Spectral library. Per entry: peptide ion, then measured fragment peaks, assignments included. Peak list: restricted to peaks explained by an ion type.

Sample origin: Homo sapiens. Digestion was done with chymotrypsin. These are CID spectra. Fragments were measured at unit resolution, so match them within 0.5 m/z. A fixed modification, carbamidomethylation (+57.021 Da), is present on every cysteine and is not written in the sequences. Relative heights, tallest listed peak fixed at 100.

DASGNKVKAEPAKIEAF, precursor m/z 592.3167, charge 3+
#1 (187.16; 5) b2
#2 (388.23; 100) y7^2
#3 (530.42; 10) y15^3
#4 (554.23; 10) y16^3
#5 (672.31; 4) b7
#6 (678.67; 39) y6
#7 (705.49; 4) b14^2
#8 (758.42; 9) y7-NH3
#9 (770.10; 10) b15^2
#10 (775.46; 22) y7
#11 (776.42; 7) y7 13C
#12 (795.12; 20) y15^2
#13 (805.59; 13) b16^2
Conf.: 99%

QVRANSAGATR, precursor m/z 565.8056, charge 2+
#1 (175.16; 4) y1
#2 (404.26; 4) y4
#3 (458.26; 3) y5-NH3
#4 (475.26; 4) y5
#5 (556.79; 100) prec-H2O^2
#6 (676.33; 5) y7
#7 (727.43; 4) b7
#8 (747.49; 13) y8
#9 (748.53; 5) y8 13C
#10 (784.39; 3) b8
#11 (855.45; 8) b9
#12 (886.49; 3) y9-NH3
#13 (956.57; 7) b10
#14 (957.55; 4) b10 13C
Conf.: 99%

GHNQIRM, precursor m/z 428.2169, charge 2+
#1 (167.06; 6) a2
#2 (195.16; 47) b2
#3 (291.17; 8) b3-H2O
#4 (306.24; 12) y2
#5 (309.16; 6) b3
#6 (353.74; 28) b6^2
#7 (399.70; 15) y6^2
#8 (547.27; 18) y4
#9 (548.29; 6) y4 13C
#10 (550.33; 7) b5
#11 (661.37; 100) y5
#12 (662.39; 16) y5 13C
Conf.: 99%